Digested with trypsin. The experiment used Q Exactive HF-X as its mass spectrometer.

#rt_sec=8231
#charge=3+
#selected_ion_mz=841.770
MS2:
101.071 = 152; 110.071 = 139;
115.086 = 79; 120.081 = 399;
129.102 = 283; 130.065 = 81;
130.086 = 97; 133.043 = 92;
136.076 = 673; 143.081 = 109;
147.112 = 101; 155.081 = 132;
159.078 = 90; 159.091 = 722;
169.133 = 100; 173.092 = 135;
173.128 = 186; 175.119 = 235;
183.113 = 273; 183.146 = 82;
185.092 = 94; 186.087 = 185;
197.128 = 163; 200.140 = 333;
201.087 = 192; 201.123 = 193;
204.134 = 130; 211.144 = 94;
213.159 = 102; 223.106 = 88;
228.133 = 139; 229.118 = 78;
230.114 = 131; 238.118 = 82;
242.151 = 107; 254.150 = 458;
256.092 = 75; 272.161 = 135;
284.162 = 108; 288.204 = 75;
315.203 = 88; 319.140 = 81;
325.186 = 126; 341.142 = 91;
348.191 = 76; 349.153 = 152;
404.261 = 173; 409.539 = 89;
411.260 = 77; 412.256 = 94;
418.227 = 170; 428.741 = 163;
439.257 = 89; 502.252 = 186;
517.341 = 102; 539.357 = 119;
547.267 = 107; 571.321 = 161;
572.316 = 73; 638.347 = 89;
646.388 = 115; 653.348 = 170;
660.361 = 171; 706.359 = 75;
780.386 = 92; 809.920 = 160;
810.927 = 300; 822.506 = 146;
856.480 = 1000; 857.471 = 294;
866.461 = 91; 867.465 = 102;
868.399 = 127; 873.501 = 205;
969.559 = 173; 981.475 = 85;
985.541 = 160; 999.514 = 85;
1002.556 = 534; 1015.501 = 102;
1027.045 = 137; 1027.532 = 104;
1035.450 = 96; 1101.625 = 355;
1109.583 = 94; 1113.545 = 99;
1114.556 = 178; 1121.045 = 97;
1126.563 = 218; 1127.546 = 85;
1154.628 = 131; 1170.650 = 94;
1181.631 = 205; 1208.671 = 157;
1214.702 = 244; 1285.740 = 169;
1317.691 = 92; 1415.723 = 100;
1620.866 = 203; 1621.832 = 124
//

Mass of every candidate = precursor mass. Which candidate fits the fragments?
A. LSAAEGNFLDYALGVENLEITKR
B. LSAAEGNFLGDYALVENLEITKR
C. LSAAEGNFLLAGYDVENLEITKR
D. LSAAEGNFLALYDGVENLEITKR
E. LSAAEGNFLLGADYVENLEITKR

Chosen: B (LSAAEGNFLGDYALVENLEITKR). Looking at matched b and y ions, we get 13 for A, 15 for B, 13 for C, 13 for D and 13 for E.

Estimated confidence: 0.99
Interpreted peaks:
175.119: y1
404.261: y3
517.341: y4
646.388: y5
873.501: y7
1002.556: y8
1101.625: y9
1214.702: y10
1285.740: y11
1620.866: y14
810.927: y14 2+
867.465: y15 2+
1126.563: y20 2+
201.123: b2
272.161: b3
856.480: y7-NH3
428.741: y7-NH3 2+
985.541: y8-NH3
183.113: b2-H2O
254.150: b3-H2O
325.186: b4-H2O
173.128: a2
115.086: internal AA-CO
143.081: internal AA
159.078: internal SA
173.092: internal AE-CO
200.140: internal NL-CO
201.087: internal AE
213.159: internal LV
228.133: internal NL
229.118: internal VE
230.114: internal SAA
319.140: internal GNF
348.191: internal YAL
120.081: Imm-F
136.076: Imm-Y